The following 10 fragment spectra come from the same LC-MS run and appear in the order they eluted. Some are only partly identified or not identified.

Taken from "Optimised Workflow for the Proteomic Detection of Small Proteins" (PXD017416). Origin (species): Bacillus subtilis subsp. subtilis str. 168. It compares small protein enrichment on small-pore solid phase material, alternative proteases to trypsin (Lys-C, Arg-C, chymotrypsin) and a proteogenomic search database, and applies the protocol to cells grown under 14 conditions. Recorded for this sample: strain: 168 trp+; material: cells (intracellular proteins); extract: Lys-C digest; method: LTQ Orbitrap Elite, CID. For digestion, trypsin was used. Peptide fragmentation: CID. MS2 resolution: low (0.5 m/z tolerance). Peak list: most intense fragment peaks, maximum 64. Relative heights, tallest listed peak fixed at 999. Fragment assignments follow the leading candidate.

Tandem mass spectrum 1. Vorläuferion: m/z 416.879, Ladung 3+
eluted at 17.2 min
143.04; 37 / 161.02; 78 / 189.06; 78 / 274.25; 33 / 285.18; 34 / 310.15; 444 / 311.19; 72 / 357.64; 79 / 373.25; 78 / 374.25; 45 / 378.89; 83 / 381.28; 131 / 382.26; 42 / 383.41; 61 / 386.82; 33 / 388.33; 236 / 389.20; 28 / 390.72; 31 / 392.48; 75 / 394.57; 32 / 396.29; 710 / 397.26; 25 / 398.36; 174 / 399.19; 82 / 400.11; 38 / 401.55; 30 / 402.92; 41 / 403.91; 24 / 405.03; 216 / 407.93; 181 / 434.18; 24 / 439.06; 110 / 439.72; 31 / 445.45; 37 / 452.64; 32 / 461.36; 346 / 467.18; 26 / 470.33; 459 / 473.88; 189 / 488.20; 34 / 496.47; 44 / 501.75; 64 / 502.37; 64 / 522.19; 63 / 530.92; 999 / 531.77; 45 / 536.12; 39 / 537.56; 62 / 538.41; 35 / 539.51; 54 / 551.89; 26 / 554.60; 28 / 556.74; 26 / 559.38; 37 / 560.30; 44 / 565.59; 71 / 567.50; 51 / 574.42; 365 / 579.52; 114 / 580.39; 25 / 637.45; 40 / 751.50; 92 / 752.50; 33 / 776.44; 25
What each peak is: 310.15 = y(2), 776.44 = y(6), 473.88 = y(8)^2+, 530.92 = y(9)^2+, 574.42 = y(10)^2+, 189.06 = b(2), 470.33 = b(9)^2+, 461.36 = b(9)-H2O^2+
Match: TSNGITHIDYK
Estimated probability: 99%
Molecular formula: C54H85N15O19 | Monoisotopic mass: 1247.6146 Da | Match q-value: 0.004 | Protein: Small ribosomal subunit protein bS18 (rpsR, P21475) | Stretches of unproven order: G4-I5, T6-D9, Y10-K11

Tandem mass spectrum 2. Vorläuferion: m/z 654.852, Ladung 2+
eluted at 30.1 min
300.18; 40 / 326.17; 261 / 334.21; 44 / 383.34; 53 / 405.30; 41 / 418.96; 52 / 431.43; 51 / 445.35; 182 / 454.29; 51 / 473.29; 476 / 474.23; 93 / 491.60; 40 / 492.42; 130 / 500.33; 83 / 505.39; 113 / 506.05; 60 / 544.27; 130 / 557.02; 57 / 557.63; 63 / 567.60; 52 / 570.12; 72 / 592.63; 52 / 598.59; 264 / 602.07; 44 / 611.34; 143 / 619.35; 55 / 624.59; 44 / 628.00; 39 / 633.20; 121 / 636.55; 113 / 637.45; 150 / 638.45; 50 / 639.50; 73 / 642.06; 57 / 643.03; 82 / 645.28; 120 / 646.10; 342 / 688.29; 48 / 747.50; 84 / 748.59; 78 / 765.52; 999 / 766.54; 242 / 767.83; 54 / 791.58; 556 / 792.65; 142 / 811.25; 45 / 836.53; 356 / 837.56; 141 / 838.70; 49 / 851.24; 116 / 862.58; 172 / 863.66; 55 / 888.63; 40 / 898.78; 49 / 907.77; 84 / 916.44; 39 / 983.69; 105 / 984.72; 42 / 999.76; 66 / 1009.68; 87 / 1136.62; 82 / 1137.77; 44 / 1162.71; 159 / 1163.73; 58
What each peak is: nothing assigned
Match: no peptide assigned

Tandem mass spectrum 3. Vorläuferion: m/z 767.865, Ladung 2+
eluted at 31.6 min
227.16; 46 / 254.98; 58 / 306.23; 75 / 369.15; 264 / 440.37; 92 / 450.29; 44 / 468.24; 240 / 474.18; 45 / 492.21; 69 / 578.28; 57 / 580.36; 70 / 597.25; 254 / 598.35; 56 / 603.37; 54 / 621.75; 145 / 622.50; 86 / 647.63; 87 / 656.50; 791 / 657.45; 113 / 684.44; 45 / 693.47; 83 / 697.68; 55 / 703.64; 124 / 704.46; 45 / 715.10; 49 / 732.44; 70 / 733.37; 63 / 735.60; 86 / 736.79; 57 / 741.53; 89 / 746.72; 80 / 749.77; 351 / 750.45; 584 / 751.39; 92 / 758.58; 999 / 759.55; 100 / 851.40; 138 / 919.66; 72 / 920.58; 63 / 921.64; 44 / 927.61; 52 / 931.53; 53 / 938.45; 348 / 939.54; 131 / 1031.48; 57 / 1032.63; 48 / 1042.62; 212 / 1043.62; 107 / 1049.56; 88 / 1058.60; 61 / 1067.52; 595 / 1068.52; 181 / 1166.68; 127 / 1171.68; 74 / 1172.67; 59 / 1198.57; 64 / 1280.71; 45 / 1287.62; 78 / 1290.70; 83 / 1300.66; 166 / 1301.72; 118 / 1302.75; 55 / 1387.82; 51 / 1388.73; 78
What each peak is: 578.28 = y(6), 693.47 = y(7), 750.45 = y(8), 851.40 = y(9), 938.45 = y(10), 1067.52 = y(11), 1166.68 = y(12), 1280.71 = y(13), 369.15 = b(3), 468.24 = b(4), 597.25 = b(5), 684.44 = b(6), 1058.60 = b(10), 1287.62 = b(13), 1388.73 = b(14), 732.44 = y(8)-H2O, 1049.56 = y(11)-H2O, 450.29 = b(4)-H2O, 580.36 = b(5)-NH3, 1198.57 = b(12)-H2O, 227.16 = a(2), 440.37 = a(4), 758.58 = parent-H2O^2+, 598.35 = b(5) 13C, 751.39 = y(8) 13C, 939.54 = y(10) 13C, 1068.52 = y(11) 13C
Match: [+26.0157]-DLNVESTGDTSAATK
Estimated probability: 85%
Monoisotopic mass: 1533.7158 Da | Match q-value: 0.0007 | Protein: Large ribosomal subunit protein uL18 (rplR, P46899) | Stretches of unproven order: D1-L2, S11-A13

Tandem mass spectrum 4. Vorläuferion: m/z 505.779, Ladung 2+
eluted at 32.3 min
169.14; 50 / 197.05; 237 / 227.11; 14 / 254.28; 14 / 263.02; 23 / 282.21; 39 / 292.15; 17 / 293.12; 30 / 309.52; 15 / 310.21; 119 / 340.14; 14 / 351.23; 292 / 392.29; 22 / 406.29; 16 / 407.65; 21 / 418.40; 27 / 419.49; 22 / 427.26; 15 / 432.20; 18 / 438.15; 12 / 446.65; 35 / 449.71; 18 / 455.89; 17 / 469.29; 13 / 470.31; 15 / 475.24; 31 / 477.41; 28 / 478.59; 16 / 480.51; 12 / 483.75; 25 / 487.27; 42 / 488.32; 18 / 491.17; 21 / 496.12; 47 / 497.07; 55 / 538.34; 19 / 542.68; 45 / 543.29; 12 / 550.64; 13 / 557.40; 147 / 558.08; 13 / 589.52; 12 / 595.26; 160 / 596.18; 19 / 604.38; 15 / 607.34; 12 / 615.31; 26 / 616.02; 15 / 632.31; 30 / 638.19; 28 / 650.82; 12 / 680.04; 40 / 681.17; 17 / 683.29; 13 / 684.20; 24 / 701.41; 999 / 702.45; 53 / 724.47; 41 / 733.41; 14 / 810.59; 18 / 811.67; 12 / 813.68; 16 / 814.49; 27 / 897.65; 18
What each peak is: nothing assigned
Match: no reliable match

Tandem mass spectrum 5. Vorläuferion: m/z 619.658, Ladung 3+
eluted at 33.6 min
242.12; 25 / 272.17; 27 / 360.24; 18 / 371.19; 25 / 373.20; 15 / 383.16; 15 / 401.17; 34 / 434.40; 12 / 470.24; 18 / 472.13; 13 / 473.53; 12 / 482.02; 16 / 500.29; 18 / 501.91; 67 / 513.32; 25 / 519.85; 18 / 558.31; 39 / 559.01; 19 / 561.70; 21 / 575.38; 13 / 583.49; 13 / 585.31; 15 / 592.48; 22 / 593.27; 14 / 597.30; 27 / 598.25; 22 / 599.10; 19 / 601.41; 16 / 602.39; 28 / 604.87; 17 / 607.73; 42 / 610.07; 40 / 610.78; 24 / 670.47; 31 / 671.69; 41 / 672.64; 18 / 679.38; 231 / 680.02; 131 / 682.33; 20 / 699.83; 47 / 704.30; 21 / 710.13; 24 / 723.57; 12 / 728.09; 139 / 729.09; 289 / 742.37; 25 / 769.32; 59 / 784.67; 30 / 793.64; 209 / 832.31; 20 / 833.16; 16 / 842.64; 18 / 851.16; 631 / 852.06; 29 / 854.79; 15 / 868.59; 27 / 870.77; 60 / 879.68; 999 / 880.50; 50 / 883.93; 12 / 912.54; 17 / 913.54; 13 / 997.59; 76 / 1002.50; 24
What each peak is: 704.30 = y(5), 832.31 = y(6), 1002.50 = y(8), 501.91 = y(8)^2+, 679.38 = y(11)^2+, 729.09 = y(12)^2+, 793.64 = y(13)^2+, 851.16 = y(14)^2+, 879.68 = y(15)^2+, 272.17 = b(3), 401.17 = b(4), 742.37 = b(7), 513.32 = b(10)^2+
Match: VGDEVEIIGLQEE[+57.0215]NKK
Estimated probability: 45%
Runners-up: VGDEVEIIGLQE[+57.0215]ENKK (20%); VGDEVEIIGLQEENK[+57.0215]K (10%)

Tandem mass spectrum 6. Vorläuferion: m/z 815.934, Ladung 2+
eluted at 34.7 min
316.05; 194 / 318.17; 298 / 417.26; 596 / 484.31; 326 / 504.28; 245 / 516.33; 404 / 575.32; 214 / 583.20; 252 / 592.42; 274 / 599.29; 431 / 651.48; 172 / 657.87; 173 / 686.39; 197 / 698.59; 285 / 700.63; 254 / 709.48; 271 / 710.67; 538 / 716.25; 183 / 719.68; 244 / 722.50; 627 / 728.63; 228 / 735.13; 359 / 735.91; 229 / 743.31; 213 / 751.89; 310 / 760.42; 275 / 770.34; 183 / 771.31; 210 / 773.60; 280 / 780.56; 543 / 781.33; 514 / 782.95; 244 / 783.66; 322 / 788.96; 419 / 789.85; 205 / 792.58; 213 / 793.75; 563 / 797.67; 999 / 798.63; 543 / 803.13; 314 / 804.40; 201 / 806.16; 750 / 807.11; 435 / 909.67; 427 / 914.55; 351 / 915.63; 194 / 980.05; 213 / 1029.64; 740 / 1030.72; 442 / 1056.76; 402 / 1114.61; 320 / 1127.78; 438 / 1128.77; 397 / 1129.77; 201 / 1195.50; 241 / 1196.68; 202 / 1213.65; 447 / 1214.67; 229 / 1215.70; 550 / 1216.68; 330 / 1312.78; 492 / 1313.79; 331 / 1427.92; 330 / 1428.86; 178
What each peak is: 504.28 = y(4), 575.32 = y(5), 722.50 = y(6), 709.48 = b(6), 909.67 = b(8), 1056.76 = b(9), 1127.78 = b(10), 1312.78 = b(12), 592.42 = b(5)-H2O, 792.58 = b(7)-H2O, 1313.79 = b(12) 13C
Match: RPDQLVTVFAGQD[+57.0215]K
Estimated probability: 45%

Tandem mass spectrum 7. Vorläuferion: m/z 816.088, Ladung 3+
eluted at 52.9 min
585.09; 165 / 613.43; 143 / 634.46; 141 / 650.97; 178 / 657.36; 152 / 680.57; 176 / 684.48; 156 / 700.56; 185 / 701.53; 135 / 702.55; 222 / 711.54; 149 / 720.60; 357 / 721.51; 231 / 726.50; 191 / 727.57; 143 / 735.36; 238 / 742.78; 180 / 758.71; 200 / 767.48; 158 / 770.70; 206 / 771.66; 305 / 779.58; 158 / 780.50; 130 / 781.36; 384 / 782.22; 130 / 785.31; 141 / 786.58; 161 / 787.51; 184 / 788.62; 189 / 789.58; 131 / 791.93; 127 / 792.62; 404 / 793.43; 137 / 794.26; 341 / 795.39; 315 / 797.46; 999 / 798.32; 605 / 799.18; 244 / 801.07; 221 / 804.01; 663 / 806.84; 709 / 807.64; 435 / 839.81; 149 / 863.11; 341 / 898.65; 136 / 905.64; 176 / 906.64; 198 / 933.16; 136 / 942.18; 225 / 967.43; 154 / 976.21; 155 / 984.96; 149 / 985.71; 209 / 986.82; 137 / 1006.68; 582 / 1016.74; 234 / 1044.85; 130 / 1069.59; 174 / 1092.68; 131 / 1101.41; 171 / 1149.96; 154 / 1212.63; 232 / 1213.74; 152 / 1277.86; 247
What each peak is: 634.46 = y(6), 792.62 = y(8), 905.64 = y(9), 1006.68 = y(10), 1277.86 = y(13), 804.01 = y(16)^2+, 1016.74 = y(20)^2+, 613.43 = b(5), 726.50 = b(6), 1069.59 = b(9), 585.09 = b(10)^2+, 720.60 = b(13)^2+, 863.11 = b(16)^2+, 906.64 = b(17)^2+, 942.18 = b(18)^2+, 985.71 = b(19)^2+, 1092.68 = b(21)^2+, 793.43 = y(8) 13C
Match: HIYAQIIDDVN[+0.9840]GVTLASASTLDK with an M+1 precursor
Estimated probability: 90%
Molecular formula: C107H173N27O38 | Monoisotopic mass: 2444.2435 Da | Protein: Large ribosomal subunit protein uL18 (rplR, P46899) | Stretches of unproven order: H1-Y3, A4-Q5, N11-V13, T20-L21, D22-K23

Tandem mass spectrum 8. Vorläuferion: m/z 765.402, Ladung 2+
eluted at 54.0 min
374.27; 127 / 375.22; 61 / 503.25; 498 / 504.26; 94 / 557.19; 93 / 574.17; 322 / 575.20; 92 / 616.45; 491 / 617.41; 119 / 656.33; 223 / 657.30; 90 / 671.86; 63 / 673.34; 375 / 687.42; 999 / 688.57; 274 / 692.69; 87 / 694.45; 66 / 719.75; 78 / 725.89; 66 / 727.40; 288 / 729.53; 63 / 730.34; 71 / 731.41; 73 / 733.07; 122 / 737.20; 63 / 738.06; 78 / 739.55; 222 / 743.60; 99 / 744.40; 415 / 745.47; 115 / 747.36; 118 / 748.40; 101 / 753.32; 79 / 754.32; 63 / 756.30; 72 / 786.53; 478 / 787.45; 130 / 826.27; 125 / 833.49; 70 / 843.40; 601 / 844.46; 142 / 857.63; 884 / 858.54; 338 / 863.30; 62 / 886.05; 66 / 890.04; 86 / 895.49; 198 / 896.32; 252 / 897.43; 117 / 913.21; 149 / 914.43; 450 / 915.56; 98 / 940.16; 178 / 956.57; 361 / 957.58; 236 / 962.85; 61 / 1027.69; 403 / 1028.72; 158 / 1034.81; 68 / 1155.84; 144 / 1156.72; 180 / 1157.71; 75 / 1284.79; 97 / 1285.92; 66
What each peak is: 374.27 = y(3), 616.45 = y(5), 687.42 = y(6), 786.53 = y(7), 857.63 = y(8), 956.57 = y(9), 1027.69 = y(10), 1155.84 = y(11), 1284.79 = y(12), 737.20 = y(13)^2+, 574.17 = b(5), 673.34 = b(6), 744.40 = b(7), 843.40 = b(8), 914.43 = b(9), 1156.72 = b(11), 557.19 = b(5)-NH3, 656.33 = b(6)-NH3, 727.40 = b(7)-NH3, 503.25 = b(4) or y(4), 575.20 = b(5) 13C, 617.41 = y(5) 13C, 657.30 = b(6)-NH3 13C, 688.57 = y(6) 13C, 745.47 = b(7) 13C, 787.45 = y(7) 13C, 844.46 = b(8) 13C, 858.54 = y(8) 13C, 915.56 = b(9) 13C, 957.58 = y(9) 13C, 1028.72 = y(10) 13C, 1157.71 = b(11) 13C, 1285.92 = y(12) 13C
Match: GM[+57.0215]EQAVAVAIENLK
Estimated probability: 35%
Runners-up: GME[+57.0215]QAVAVAIENLK (25%); [+57.0215]-GMEQAVAVAIENLK (10%)

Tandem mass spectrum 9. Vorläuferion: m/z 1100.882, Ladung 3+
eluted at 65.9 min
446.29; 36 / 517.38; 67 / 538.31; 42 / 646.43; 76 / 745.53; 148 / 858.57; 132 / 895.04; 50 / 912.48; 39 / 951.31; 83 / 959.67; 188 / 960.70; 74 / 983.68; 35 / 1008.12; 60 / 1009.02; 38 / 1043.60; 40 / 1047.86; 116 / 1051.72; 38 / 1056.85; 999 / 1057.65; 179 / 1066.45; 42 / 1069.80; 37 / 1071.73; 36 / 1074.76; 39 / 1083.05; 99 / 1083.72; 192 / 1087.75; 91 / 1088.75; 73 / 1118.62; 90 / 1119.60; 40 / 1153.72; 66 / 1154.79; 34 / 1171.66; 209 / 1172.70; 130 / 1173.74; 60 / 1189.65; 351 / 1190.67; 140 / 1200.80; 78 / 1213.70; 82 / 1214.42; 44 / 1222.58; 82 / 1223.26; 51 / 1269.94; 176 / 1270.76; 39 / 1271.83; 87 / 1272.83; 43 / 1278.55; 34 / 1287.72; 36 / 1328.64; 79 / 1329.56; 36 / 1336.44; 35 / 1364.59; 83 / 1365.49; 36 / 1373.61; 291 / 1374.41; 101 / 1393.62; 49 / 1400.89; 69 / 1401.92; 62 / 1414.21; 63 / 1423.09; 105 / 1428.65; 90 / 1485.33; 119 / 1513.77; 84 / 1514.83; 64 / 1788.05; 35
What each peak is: 446.29 = y(3), 517.38 = y(4), 646.43 = y(5), 745.53 = y(6), 858.57 = y(7), 959.67 = y(8), 1087.75 = y(9), 1200.80 = y(10), 1271.83 = y(11), 1400.89 = y(12), 1788.05 = y(16), 1008.12 = y(18)^2+, 1056.85 = y(19)^2+, 1373.61 = y(26)^2+, 1423.09 = y(27)^2+, 1118.62 = b(12), 1189.65 = b(13), 1513.77 = b(16), 1428.65 = b(29)^2+, 1047.86 = y(19)-H2O^2+, 538.31 = b(6)-H2O, 1269.94 = b(26)-H2O^2+, 951.31 = y(17)^2+ or b(20)^2+, 1171.66 = b(13)-H2O or b(24)^2+, 960.70 = y(8) 13C, 1088.75 = y(9) 13C, 1119.60 = b(12) 13C, 1190.67 = b(13) 13C, 1272.83 = y(11) 13C, 1401.92 = y(12) 13C, 1514.83 = b(16) 13C
Match: GLNTAVGDEGGFAPNLGSNEEALQTIVEAIE[+57.0215]K
Estimated probability: 65%

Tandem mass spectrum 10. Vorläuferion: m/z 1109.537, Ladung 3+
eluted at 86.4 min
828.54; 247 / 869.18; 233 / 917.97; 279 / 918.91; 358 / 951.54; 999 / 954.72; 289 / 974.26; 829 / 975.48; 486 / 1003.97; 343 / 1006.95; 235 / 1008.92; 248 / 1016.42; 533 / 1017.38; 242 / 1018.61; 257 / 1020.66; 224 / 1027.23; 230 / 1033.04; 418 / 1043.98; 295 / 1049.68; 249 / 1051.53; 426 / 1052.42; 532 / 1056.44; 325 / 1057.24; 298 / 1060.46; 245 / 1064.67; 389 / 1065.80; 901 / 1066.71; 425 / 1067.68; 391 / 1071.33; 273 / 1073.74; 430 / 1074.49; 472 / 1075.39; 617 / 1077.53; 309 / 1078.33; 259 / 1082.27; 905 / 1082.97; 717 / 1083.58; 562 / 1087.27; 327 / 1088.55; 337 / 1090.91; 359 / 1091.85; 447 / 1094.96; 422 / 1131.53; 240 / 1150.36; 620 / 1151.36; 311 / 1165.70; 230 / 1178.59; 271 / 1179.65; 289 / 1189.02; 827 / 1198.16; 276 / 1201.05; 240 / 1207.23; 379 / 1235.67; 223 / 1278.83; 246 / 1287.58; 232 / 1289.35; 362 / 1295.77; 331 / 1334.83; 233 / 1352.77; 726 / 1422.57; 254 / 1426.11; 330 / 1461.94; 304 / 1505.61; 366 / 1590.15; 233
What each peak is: 951.54 = y(9), 1179.65 = y(11), 1278.83 = y(12), 1082.27 = y(21)^2+, 1207.23 = y(23)^2+, 1461.94 = y(28)^2+, 1505.61 = y(29)^2+, 1295.77 = b(12), 1131.53 = b(22)^2+, 1189.02 = b(23)^2+, 1049.68 = y(10)-NH3, 1334.83 = b(13)-H2O, 1352.77 = b(13) or y(26)^2+
Match: DDSSAFGAYLHMGGRIGVLTVLN[+0.9840]GTTDEETAK
Estimated probability: 80%